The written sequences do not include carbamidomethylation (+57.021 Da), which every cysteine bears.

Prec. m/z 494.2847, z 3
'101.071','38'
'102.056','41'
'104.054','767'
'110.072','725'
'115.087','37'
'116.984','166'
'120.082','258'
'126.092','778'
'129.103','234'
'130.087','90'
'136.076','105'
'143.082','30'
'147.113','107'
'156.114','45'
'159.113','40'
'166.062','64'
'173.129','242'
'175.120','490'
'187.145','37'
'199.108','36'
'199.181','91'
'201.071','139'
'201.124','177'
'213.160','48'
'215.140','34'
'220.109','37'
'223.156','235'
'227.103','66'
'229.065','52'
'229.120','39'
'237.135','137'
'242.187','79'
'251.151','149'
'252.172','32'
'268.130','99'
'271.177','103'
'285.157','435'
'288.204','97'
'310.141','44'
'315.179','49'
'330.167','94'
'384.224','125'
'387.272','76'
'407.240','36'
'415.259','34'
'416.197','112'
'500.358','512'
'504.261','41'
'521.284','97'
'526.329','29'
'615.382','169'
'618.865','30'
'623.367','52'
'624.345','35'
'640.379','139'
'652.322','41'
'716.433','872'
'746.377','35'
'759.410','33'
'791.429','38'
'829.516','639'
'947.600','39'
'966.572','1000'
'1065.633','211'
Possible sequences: {"[+42.0106]-MNKVHITDLVLR": "65%", "MNK[+42.0106]VHITDLVLR": "35%"}
The fragments leave the site open.
Precursor neutral mass: 1479.832 Da
What each peak is (best match): 104.054 (M immonium) | 110.072 (H immonium) | 175.120 (y1) | 187.145 (internal-IT-CO) | 201.124 (internal-DL-CO) | 213.160 (internal-LV) | 215.140 (internal-IT) | 223.156 (internal-HI-CO) | 229.120 (internal-DL) | 237.135 (internal-VH) | 251.151 (internal-HI) | 271.177 (y2-NH3) | 288.204 (y2) | 330.167 (internal-ITD) | 387.272 (y3) | 415.259 (y7++) | 416.197 (b3) | 500.358 (y4) | 615.382 (y5) | 652.322 (b5) | 716.433 (y6) | 829.516 (y7) | 966.572 (y8) | 1065.633 (y9)

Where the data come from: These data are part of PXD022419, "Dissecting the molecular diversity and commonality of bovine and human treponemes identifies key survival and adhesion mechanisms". Sample conditions: material: cell pellet. The peptides result from digestion with trypsin. Which instrument? Q Exactive.